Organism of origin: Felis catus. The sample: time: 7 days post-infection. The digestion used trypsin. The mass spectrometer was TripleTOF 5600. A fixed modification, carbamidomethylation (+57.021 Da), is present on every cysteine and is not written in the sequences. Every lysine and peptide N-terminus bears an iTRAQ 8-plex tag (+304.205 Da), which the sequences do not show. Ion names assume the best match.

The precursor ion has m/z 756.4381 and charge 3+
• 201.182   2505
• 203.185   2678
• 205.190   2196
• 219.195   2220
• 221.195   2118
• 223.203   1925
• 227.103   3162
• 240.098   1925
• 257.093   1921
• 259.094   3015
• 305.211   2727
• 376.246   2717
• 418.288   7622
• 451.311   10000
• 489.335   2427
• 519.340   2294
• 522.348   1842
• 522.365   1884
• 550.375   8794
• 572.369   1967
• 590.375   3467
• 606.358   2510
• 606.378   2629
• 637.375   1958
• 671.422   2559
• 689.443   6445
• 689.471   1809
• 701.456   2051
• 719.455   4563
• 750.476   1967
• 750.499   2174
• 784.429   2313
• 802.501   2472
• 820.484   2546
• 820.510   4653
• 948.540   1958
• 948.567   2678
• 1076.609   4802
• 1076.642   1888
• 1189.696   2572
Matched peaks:
mz,ion
451.31,y1
550.38,y2
750.50,y4
418.29,b1
519.34,b2
606.38,b3
719.46,b4
820.51,b5
948.57,b6
1076.61,b7
1189.70,b8
701.46,b4-H2O
802.50,b5-H2O
305.21,tag ion
Proposed sequence: ITSLTQQLEQASIVK, fairly confident, 90%
Modified residues: only the fixed ones; Chemical formula: C86[13C]14H175N25[15N]2O31; Mass error: -19.1 ppm; Explained intensity: 48%; Backbone bonds with an ion: 11 of 14; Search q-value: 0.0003; From protein: SH3 domain-containing protein (DSP, A0ABI7XPD1); Species: Felis catus; Measured neutral mass: 2266.292 Da; Order not fixed by the main ion series: E9-A11, S12-I13